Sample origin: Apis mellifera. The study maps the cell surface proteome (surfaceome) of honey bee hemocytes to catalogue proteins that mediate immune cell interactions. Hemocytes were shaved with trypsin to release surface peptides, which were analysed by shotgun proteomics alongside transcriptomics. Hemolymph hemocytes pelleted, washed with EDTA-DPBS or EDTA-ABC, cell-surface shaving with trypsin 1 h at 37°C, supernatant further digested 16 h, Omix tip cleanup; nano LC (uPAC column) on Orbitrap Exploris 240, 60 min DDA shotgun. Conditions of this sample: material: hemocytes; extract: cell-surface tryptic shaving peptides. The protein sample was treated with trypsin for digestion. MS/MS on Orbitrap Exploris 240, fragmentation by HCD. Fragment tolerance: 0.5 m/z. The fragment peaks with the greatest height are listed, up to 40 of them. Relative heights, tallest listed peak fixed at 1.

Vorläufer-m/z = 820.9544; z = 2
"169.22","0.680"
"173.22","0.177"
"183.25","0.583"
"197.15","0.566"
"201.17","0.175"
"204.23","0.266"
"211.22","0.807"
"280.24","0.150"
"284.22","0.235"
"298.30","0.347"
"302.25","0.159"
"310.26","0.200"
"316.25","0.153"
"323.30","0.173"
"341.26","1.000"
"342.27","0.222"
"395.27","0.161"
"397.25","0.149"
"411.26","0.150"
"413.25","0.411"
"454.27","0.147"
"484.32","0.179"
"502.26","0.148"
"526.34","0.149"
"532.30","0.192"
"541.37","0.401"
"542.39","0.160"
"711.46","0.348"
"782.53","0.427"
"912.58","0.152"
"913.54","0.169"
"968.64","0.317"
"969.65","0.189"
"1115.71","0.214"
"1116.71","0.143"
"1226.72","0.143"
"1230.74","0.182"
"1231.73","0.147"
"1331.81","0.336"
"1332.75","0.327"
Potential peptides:
  LPVTDFSVAGISIHGK | secure
PTMs: none
Monoisotopic mass: 1639.8934 Da
Error: +0.5 ppm
Bonds covered: 11 of 15
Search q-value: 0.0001
Taxon: Apis mellifera
Observed mass: 1639.894 Da
Order taken from the database: L1-P2, S7-V8, G10-I11, G15-K16
Ion assignments:
"169.22","0.680" <?>
"173.22","0.177" <?>
"183.25","0.583" <a2>
"197.15","0.566" <?>
"201.17","0.175" <?>
"204.23","0.266" <y2>
"211.22","0.807" <b2>
"280.24","0.150" <?>
"284.22","0.235" <?>
"298.30","0.347" <?>
"302.25","0.159" <?>
"310.26","0.200" <b3>
"316.25","0.153" <?>
"323.30","0.173" <y3-H2O>
"341.26","1.000" <y3>
"342.27","0.222" <?>
"395.27","0.161" <?>
"397.25","0.149" <?>
"411.26","0.150" <b4>
"413.25","0.411" <?>
"454.27","0.147" <y4>
"484.32","0.179" <?>
"502.26","0.148" <?>
"526.34","0.149" <b5>
"532.30","0.192" <?>
"541.37","0.401" <y5>
"542.39","0.160" <y5+i>
"711.46","0.348" <y7>
"782.53","0.427" <y8>
"912.58","0.152" <b9-H2O>
"913.54","0.169" <?>
"968.64","0.317" <y10>
"969.65","0.189" <y10+i>
"1115.71","0.214" <y11>
"1116.71","0.143" <y11+i>
"1226.72","0.143" <?>
"1230.74","0.182" <y12>
"1231.73","0.147" <y12+i>
"1331.81","0.336" <y13>
"1332.75","0.327" <y13+i>